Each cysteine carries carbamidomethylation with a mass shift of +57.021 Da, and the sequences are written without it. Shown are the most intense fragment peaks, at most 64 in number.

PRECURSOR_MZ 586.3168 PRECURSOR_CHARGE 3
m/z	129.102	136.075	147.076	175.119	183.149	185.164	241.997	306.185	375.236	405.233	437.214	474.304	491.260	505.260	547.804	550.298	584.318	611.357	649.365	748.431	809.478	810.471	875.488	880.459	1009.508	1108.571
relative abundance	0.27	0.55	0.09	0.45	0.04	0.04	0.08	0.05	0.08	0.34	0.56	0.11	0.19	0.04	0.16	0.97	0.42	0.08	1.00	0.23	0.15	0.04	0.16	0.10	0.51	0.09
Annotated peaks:
y1 +R 175.119
y3 +FD 437.214
y4 +I 550.298
y5 +V 649.365
y6 +V 748.431
b5 584.318
b9 880.459
b10 +E 1009.508
b10^2 505.260
b11 +V 1108.571
a3 306.185
immonium Y 136.075
ID: YLGHLPAAGEVVIFDR
Certainty: 90%
Mass error: -1.3 ppm
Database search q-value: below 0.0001
Observed mass: 1755.929 Da
Order not shown by the fragments: Y1-L5, P6-G9, F14-D15

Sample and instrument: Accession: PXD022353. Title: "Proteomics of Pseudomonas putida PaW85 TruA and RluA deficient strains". The sample under study is from Pseudomonas putida KT2440. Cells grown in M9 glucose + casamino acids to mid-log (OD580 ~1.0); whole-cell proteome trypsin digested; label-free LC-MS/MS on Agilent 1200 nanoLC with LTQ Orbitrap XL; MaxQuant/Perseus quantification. For digestion, trypsin was used. The experiment used LTQ Orbitrap XL as its mass spectrometer.